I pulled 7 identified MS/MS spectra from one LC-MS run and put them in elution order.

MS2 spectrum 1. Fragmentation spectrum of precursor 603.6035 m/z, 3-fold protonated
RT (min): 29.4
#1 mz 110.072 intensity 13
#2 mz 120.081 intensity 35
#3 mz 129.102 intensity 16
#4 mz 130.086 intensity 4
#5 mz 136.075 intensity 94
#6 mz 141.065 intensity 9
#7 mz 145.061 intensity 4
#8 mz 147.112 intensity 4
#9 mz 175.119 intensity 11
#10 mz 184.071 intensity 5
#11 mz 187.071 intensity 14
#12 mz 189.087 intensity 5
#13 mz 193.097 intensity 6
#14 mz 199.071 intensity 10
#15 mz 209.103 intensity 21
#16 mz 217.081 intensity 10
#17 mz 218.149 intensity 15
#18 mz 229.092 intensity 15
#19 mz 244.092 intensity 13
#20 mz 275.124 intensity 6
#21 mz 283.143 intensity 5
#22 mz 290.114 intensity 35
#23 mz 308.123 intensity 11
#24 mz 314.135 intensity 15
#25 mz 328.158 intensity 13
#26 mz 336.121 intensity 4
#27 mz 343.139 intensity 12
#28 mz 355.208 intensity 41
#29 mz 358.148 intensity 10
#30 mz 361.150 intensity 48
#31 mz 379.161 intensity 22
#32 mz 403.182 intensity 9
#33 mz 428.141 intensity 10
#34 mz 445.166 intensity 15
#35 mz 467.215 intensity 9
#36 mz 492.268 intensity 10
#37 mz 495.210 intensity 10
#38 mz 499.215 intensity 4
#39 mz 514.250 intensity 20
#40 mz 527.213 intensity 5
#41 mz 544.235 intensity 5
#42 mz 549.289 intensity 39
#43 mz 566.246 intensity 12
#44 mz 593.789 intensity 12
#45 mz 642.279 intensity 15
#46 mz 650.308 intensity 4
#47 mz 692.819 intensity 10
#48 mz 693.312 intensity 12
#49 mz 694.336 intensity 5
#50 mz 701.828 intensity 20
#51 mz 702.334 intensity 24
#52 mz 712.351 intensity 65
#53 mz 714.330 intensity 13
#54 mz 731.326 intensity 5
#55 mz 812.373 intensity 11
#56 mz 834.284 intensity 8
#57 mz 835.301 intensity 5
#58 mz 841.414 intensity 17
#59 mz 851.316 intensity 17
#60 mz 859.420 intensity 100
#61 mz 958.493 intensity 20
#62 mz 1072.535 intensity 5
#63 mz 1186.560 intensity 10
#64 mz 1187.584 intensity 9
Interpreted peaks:
mz,ion
147.112,y1
218.149,y2
355.208,y3
492.268,y4
549.289,y5
712.351,y6
859.420,y7
958.493,y8
1072.535,y9
593.789,y10(2+)
701.828,y12(2+)
187.071,b2
244.092,b3
851.316,b8
129.102,y1-18
130.086,y1-17
692.819,y12-18(2+)
693.312,y12-17(2+)
834.284,b8-17
189.087,internal-SE-28
199.071,internal-SE-18
209.103,internal-HA
217.081,internal-SE
229.092,internal-NN
275.124,internal-HH
290.114,internal-GYS-18
308.123,internal-GYS
328.158,internal-NNV
336.121,internal-DGY
358.148,internal-YGH
403.182,internal-GHHA
445.166,internal-SENN
495.210,internal-YGHH
110.072,imm(H)
120.081,imm(F)
136.075,imm(Y)
702.334,y12(2+)+i
Peptide call: ADGYSENNVFYGHHAK (99%)

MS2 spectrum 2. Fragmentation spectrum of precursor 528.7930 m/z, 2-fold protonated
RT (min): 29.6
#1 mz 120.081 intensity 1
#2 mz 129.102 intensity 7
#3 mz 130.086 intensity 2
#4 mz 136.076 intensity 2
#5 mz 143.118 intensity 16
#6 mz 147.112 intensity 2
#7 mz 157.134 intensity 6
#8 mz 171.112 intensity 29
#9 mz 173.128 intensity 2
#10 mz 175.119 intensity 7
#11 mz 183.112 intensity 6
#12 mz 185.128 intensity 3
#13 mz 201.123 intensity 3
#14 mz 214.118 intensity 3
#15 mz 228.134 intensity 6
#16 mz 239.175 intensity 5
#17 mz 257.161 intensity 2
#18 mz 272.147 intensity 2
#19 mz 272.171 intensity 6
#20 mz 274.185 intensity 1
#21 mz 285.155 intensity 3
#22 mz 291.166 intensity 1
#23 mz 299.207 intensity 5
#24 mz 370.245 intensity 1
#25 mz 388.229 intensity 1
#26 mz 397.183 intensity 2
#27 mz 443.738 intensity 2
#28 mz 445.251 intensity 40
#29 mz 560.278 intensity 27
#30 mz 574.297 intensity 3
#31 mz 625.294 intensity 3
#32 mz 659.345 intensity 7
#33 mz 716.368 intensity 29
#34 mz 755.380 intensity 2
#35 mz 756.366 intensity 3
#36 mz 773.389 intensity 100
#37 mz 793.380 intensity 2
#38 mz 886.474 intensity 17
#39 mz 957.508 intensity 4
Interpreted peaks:
mz,ion
175.119,y1
274.185,y2
388.229,y3
445.251,y4
560.278,y5
659.345,y6
716.368,y7
773.389,y8
886.474,y9
443.738,y9(2+)
957.508,y10
171.112,b2
257.161,y2-17
755.380,y8-18
756.366,y8-17
143.118,a2
157.134,internal-AI-28
185.128,internal-AI
214.118,internal-NV
228.134,internal-IGG
Peptide call: VAIGGVDGNVR (99%)

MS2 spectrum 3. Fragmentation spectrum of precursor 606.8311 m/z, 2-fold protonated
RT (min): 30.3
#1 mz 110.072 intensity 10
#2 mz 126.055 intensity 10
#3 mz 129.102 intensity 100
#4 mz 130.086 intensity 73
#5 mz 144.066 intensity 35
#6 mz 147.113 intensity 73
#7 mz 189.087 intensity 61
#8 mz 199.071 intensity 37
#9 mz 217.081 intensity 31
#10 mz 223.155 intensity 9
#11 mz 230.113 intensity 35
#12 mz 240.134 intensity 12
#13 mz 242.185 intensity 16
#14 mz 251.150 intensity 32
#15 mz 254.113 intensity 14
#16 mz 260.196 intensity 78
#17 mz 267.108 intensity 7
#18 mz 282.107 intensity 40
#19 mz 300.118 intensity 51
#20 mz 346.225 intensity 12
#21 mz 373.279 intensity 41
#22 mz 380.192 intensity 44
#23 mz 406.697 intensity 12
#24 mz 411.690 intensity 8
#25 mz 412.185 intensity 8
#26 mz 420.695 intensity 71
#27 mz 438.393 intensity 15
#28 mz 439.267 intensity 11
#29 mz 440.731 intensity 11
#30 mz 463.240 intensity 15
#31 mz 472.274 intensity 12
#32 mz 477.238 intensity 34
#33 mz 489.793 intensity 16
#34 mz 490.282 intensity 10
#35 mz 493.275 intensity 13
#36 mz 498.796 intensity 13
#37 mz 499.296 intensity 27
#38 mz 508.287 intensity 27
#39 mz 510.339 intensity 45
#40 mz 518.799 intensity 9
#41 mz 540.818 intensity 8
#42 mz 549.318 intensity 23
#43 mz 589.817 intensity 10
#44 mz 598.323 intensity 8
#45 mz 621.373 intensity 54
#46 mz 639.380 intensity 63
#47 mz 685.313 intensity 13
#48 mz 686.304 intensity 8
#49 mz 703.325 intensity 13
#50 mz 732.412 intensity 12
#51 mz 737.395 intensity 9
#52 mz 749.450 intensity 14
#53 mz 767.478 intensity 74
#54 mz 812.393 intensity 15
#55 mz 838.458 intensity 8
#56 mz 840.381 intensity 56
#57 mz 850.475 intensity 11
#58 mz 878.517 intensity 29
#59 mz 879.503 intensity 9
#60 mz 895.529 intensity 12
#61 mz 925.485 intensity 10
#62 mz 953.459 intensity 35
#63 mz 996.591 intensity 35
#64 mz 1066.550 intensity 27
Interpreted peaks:
mz,ion
147.113,y1
260.196,y2
373.279,y3
510.339,y4
639.380,y5
767.478,y6
895.529,y7
996.591,y8
498.796,y8(2+)
549.318,y9(2+)
217.081,b2
703.325,b6
840.381,b7
420.695,b7(2+)
953.459,b8
477.238,b8(2+)
1066.550,b9
129.102,y1-18
130.086,y1-17
242.185,y2-18
621.373,y5-18
439.267,y7-18(2+)
489.793,y8-18(2+)
490.282,y8-17(2+)
199.071,b2-18
300.118,b3-18
685.313,b6-18
686.304,b6-17
411.690,b7-18(2+)
412.185,b7-17(2+)
189.087,a2
812.393,a7
598.323,p-17(2+)
223.155,internal-HL-28
230.113,internal-TQ
251.150,internal-HL
267.108,internal-EH
380.192,internal-EHL
493.275,internal-EHLL
508.287,internal-KEHL
110.072,imm(H)
Peptide call: DTTQKEHLLK (99%)

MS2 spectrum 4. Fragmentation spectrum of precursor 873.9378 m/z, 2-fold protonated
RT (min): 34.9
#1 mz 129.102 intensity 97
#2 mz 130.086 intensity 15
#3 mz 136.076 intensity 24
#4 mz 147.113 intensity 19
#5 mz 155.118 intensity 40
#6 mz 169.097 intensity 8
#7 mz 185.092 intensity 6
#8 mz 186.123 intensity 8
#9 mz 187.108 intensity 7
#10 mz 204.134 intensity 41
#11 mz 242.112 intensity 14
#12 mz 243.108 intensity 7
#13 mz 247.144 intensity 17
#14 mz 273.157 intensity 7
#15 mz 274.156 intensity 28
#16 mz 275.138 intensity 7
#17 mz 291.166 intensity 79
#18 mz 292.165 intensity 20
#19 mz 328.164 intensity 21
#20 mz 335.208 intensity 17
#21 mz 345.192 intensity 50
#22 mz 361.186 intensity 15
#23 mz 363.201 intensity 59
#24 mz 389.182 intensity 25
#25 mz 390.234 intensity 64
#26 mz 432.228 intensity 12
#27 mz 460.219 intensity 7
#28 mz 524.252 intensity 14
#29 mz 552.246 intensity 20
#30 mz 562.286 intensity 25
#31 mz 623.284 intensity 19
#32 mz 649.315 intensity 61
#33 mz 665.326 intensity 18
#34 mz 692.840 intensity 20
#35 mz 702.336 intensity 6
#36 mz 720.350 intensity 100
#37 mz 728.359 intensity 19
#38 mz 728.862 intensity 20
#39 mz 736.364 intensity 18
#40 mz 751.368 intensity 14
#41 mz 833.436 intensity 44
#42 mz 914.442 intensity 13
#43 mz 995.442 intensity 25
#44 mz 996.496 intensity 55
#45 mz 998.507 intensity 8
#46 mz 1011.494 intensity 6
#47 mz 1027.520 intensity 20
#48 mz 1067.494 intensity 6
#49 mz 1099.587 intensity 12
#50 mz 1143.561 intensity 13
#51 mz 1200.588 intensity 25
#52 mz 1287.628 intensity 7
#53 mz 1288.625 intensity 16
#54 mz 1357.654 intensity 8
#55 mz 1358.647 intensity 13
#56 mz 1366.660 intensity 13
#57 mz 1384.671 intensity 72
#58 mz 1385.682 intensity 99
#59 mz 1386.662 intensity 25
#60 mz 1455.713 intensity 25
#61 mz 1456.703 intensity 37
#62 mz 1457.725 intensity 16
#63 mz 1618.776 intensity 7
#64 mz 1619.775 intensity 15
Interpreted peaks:
mz,ion
147.113,y1
204.134,y2
291.166,y3
390.234,y4
562.286,y6
649.315,y7
720.350,y8
833.436,y9
996.496,y10
1143.561,y11
1200.588,y12
1287.628,y13
1384.671,y14
692.840,y14(2+)
1455.713,y15
728.359,y15(2+)
1618.776,y16
292.165,b2
363.201,b3
751.368,b7
914.442,b8
1027.520,b9
1357.654,b13
1456.703,b14
728.862,b14(2+)
129.102,y1-18
130.086,y1-17
186.123,y2-18
187.108,y2-17
273.157,y3-18
702.336,y8-18
1366.660,y14-18
274.156,b2-18
275.138,b2-17
345.192,b3-18
335.208,a3
169.097,internal-AP
185.092,internal-PS
242.112,internal-PSG
389.182,internal-PSGF
552.246,internal-PSGFY
665.326,internal-PSGFYI
136.076,imm(Y)
1385.682,y14+i
Peptide call: KYAPSGFYIASGDVSGK (99%)

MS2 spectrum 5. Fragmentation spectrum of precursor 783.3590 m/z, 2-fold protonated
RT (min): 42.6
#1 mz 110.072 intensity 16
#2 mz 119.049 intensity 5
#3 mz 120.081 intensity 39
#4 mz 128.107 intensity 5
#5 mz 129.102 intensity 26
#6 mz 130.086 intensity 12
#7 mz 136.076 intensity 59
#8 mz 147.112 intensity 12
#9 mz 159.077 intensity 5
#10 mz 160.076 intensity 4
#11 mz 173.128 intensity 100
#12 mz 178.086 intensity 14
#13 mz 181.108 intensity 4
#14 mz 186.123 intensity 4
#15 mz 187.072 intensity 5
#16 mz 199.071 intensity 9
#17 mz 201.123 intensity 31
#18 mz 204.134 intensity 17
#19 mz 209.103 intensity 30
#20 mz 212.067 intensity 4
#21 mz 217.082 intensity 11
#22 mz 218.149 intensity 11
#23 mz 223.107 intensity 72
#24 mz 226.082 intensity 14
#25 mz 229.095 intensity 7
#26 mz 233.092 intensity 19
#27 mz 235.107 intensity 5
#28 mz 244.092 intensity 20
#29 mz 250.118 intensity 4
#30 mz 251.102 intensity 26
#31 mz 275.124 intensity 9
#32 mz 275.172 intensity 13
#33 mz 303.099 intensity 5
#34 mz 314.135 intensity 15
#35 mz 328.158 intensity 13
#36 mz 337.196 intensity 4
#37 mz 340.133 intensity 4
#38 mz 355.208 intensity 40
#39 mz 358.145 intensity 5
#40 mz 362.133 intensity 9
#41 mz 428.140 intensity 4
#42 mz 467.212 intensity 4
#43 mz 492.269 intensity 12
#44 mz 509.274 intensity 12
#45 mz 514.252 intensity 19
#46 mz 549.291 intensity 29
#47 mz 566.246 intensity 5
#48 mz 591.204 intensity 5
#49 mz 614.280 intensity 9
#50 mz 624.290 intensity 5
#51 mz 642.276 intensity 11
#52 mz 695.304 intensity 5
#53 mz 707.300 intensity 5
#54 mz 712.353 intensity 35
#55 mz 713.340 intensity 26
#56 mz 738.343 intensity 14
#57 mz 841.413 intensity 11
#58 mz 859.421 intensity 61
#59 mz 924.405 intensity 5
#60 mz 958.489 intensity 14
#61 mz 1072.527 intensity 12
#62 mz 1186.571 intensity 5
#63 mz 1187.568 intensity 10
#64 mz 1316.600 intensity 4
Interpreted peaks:
mz,ion
147.112,y1
218.149,y2
355.208,y3
492.269,y4
549.291,y5
712.353,y6
859.421,y7
958.489,y8
1072.527,y9
1186.571,y10
251.102,b2
707.300,b6
129.102,y1-18
130.086,y1-17
201.123,y2-17
337.196,y3-18
233.092,b2-18
362.133,b3-18
591.204,b5-17
223.107,a2
181.108,internal-HA-28
199.071,internal-SE-18
209.103,internal-HA
217.082,internal-SE
226.082,internal-EN-18
244.092,internal-EN
275.124,internal-HH
110.072,imm(H)
120.081,imm(F)
136.076,imm(Y)
Peptide call: YSENNVFYGHHAK (99%)

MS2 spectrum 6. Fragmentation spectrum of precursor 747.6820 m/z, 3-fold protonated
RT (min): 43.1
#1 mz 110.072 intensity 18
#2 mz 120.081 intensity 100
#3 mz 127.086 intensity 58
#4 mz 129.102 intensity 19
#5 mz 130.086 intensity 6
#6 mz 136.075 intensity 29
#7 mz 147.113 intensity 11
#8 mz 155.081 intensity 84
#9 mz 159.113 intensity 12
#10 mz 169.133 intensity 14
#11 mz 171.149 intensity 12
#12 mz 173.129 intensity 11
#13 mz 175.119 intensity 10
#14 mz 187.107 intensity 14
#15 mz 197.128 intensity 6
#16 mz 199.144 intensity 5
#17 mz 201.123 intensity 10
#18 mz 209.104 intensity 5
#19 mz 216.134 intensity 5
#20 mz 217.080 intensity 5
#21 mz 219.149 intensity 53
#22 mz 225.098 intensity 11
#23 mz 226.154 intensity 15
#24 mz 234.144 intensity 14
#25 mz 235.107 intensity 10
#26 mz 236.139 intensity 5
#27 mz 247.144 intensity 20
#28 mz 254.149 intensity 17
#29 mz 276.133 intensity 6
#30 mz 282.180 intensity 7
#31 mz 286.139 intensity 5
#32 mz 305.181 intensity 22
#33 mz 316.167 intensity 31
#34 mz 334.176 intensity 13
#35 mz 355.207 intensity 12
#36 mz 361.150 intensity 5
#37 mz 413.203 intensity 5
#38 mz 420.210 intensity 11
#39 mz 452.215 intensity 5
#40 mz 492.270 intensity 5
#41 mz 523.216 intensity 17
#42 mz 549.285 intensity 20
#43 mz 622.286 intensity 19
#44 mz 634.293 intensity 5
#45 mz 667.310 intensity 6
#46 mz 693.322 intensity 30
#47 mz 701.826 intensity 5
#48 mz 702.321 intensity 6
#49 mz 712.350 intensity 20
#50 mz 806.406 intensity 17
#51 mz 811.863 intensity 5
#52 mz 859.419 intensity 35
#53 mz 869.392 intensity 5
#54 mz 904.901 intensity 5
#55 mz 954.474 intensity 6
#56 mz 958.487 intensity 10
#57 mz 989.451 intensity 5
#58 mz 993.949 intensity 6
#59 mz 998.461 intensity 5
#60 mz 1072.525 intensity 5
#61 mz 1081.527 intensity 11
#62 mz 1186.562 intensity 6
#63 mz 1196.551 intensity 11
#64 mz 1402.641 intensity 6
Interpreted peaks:
mz,ion
147.113,y1
355.207,y3
492.270,y4
549.285,y5
712.350,y6
859.419,y7
958.487,y8
1072.525,y9
1186.562,y10
1402.641,y12
701.826,y12(2+)
811.863,y14(2+)
869.392,y15(2+)
904.901,y16(2+)
247.144,b2
334.176,b3
129.102,y1-18
130.086,y1-17
201.123,y2-17
693.322,y12-17(2+)
989.451,y18-17(2+)
316.167,b3-18
219.149,a2
159.113,internal-SV-28
187.107,internal-SV
209.104,internal-HA
217.080,internal-SE
235.107,internal-FS
286.139,internal-VAD
110.072,imm(H)
120.081,imm(F)
136.075,imm(Y)
Peptide call: VFSVADGYSENNVFYGHHAK (99%)

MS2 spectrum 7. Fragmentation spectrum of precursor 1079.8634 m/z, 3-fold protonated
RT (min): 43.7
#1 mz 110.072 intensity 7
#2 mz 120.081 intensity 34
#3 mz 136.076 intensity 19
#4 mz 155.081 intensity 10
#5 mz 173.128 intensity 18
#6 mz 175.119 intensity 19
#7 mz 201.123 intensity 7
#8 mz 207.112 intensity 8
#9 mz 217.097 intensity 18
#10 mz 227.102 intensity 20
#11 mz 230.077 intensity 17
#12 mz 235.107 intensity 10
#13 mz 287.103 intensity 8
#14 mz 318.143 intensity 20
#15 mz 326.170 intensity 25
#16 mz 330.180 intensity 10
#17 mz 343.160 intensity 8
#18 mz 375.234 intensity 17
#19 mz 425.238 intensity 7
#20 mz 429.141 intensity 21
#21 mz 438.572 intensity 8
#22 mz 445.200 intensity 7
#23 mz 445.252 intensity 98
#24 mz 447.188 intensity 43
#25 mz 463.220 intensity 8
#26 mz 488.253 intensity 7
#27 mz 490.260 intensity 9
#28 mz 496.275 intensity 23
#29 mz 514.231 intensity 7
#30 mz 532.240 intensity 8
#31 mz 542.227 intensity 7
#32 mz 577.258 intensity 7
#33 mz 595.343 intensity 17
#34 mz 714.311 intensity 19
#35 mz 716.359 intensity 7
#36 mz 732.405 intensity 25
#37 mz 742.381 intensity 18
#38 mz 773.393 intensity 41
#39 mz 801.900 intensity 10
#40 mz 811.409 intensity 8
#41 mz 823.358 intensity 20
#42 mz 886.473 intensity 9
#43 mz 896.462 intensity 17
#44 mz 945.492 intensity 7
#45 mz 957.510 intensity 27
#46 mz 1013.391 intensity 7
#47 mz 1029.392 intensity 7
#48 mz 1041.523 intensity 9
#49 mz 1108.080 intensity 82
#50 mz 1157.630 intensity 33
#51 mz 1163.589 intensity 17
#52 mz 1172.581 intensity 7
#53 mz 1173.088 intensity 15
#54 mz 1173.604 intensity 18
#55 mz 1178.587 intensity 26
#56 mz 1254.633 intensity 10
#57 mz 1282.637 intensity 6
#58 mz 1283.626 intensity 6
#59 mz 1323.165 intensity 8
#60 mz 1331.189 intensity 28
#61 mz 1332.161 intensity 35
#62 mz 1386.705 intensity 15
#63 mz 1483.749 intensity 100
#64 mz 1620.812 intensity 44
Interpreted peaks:
mz,ion
175.119,y1
445.252,y4
330.180,y6(2+)
716.359,y7
773.393,y8
886.473,y9
957.510,y10
1157.630,y12
1386.705,y15
1483.749,y16
742.381,y16(2+)
1620.812,y17
945.492,y20(2+)
1108.080,y23(2+)
1172.581,y24(2+)
1282.637,y26(2+)
1331.189,y27(2+)
235.107,b2
463.220,b4
577.258,b5
1254.633,y13-18
801.900,y17-18(2+)
1163.589,y24-18(2+)
217.097,b2-18
445.200,b4-18
714.311,b7-17
207.112,a2
155.081,internal-PG
173.128,internal-SI-28
201.123,internal-SI
227.102,internal-EP
230.077,internal-DN
318.143,internal-PGY
326.170,internal-PEV
343.160,internal-IDN
425.238,internal-PEVV
447.188,internal-PGYE
496.275,internal-PEVVA
595.343,internal-PEVVAV
110.072,imm(H)
120.081,imm(F)
136.076,imm(Y)
1173.088,y24(2+)+i
Peptide call: FSIDNPGYEPEVVAVHPGGDTVAIGGVDGNVR (99%)

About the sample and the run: Source species: Homo sapiens. The peptide ions were fragmented by HCD.